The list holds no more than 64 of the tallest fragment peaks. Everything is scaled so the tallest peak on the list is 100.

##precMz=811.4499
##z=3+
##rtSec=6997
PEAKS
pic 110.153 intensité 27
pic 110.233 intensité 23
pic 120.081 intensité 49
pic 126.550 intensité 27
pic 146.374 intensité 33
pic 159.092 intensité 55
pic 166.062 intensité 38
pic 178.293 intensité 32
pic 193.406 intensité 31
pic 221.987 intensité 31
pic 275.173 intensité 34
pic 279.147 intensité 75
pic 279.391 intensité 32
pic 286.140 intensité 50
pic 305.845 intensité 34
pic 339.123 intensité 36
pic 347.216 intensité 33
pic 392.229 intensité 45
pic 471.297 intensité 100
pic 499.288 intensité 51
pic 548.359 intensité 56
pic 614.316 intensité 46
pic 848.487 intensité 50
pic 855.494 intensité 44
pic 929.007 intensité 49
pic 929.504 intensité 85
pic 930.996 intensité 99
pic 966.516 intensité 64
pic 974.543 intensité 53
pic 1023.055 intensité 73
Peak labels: F immonium at 120.081 | W immonium at 159.092 | b1 at 166.062 | y2 at 275.173 | b2 at 279.147 | int(DVA) at 286.140 | b3 at 392.229 | y4 at 471.297 | y17++ at 929.007 | y17++ iso1 at 929.504 | b9 at 974.543
Top hit: (fo)-HLLLAPSDVAGWGIFIKDPVQK - 0.40

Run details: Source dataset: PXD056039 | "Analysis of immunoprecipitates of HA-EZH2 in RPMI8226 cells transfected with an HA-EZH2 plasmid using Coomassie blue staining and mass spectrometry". The sample under study is from Homo sapiens. Conditions of this sample: strain: RPMI8226; material: myeloma cell line immunoprecipitate; genotype: transfected with HA-EZH2 plasmid; treatment: anti-HA immunoprecipitation (bait HA-EZH2); extract: anti-HA immunoprecipitate, SDS-PAGE gel band, trypsin digest. Protease for the digest: trypsin. Instrument: LTQ Orbitrap; fragmentation: HCD.